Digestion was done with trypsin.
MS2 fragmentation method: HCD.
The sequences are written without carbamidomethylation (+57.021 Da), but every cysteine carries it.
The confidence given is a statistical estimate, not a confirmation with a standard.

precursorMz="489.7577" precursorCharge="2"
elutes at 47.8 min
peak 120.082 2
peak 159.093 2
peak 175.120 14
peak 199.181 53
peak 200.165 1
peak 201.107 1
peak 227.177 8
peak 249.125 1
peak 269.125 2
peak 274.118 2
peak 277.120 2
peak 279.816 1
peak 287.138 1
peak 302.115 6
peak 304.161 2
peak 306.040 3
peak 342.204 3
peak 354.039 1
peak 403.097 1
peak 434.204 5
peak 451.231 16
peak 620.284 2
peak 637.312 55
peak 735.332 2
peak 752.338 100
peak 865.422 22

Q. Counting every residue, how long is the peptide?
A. 7 residues long.

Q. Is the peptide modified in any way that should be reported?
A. No, nothing to report.

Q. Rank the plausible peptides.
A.
- LLDWFER (confidence 99%)

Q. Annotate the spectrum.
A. imm F 120.08, imm W 159.09, y1 175.12, a2 199.18, b2 227.18, int. FE-CO 249.13, int. DW-CO 274.12, int. FE 277.12, y2-NH3 287.14, int. DW 302.12, y2 304.16, b3 342.20, y3-NH3 434.20, y3 451.23, y4-NH3 620.28, y4 637.31, y5 752.34, y6 865.42